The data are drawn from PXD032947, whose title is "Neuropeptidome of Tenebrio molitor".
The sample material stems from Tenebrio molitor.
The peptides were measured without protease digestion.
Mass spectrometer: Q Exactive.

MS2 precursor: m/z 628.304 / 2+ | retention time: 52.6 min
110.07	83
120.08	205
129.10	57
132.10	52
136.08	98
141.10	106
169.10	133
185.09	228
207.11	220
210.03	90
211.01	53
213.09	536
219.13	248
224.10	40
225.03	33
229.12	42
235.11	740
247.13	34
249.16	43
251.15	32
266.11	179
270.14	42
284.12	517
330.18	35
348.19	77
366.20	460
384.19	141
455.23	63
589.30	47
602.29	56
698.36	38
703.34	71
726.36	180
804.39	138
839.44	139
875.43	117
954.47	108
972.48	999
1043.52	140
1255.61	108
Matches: {"DPAPATTFAHLD": "99%"}
PTMs: none; Theoretical neutral mass: 1254.5881 Da; Share of listed intensity explained: 60%; Protein match: ATP synthase subunit beta (GEV33_008295, A0A8J6HHL0); Location: 153-164; Measured neutral mass: 1254.593 Da; Order taken from the database: D1-P2, L11-D12
Assignments:
mz,ion
110.07,immonium H
120.08,immonium F
141.10,internal PA-CO
169.10,internal PA
185.09,a2
213.09,b2
229.12,y2-H2O
247.13,y2
251.15,internal HL
266.11,b3-H2O
270.14,internal PAT
284.12,b3
384.19,y3
455.23,y4
589.30,internal PATTFA
602.29,y5
703.34,y6
804.39,y7
875.43,y8
954.47,y9-H2O
972.48,y9
1043.52,y10